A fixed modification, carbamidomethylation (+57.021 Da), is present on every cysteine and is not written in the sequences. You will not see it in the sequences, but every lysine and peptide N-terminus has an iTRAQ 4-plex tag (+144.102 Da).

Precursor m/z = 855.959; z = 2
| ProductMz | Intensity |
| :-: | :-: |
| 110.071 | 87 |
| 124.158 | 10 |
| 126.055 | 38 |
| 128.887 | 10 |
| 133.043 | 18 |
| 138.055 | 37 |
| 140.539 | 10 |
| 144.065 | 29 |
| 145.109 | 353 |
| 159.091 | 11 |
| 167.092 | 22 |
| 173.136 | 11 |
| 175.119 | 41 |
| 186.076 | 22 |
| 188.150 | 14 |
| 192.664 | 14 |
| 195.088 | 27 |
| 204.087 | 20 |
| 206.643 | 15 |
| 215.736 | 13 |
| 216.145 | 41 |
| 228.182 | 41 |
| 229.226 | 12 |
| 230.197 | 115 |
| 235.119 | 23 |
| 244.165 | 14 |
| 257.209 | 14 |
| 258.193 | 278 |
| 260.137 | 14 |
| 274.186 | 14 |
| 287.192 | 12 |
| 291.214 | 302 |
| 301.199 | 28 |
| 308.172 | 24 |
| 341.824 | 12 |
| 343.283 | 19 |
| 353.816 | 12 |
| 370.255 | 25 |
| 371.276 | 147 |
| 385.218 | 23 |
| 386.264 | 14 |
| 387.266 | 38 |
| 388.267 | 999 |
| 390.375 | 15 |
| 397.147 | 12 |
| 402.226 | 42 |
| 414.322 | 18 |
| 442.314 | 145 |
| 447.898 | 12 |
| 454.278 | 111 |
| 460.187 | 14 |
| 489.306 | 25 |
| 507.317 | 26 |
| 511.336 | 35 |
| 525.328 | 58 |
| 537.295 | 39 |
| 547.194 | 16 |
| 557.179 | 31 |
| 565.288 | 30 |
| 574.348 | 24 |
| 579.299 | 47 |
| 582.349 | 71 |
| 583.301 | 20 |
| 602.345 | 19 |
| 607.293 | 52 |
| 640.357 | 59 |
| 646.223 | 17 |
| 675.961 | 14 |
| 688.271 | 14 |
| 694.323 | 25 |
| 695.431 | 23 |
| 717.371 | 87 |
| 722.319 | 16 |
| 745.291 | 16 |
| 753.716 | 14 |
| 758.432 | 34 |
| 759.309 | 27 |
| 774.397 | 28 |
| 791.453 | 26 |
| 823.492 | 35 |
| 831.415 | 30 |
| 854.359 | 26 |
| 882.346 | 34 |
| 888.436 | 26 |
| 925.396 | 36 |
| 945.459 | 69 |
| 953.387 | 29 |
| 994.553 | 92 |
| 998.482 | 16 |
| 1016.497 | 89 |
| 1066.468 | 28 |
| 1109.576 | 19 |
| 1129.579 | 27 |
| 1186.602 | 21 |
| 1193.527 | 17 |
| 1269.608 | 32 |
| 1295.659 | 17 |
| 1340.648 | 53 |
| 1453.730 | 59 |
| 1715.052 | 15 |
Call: IIACDGGGGALGHPK
Probability correct: 0.99
Chemical formula: C68[13C]6H123N21[15N]2O21S; Monoisotopic mass: 1709.9127 Da; Matched intensity: 70%; Bonds covered: 14 of 14; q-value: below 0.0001; Protein match: NADH dehydrogenase [ubiquinone] iron-sulfur protein 6, mitochondrial (Ndufs6, P52503); Taxon: Mus musculus; Measured neutral mass: 1709.903 Da
Matched peaks: immonium H (110.071), immonium C(cam) (133.043), tag ion (145.109), int. GH-CO (167.092), int. GH (195.088), a1 (230.197), int. HP (235.119), b1 (258.193), y1-NH3 (274.186), y1 (291.214), int. LGH (308.172), a2 (343.283), y2-H2O (370.255), b2 (371.276), y2 (388.267), a3 (414.322), b3 (442.314), int. IACD (460.187), y3-H2O (507.317), y3 (525.328), a4 (574.348), y4 (582.349), b4 (602.345), y5 (695.431), b5 (717.371), b6 (774.397), y7 (823.492), b7 (831.415), b8 (888.436), b9 (945.459), y10 (994.553), b10-H2O (998.482), b10 (1016.497), y11 (1109.576), b11 (1129.579), b12 (1186.602), y12 (1269.608), y13 (1340.648), y14 (1453.730)

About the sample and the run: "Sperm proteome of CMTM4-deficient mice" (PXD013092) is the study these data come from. Organism(s): Mus musculus. Recorded for this sample: material: sperm; itraq mix: Cmtm4 knockout and wild type. Proteins were cut into peptides with trypsin. The spectra were recorded on Q Exactive.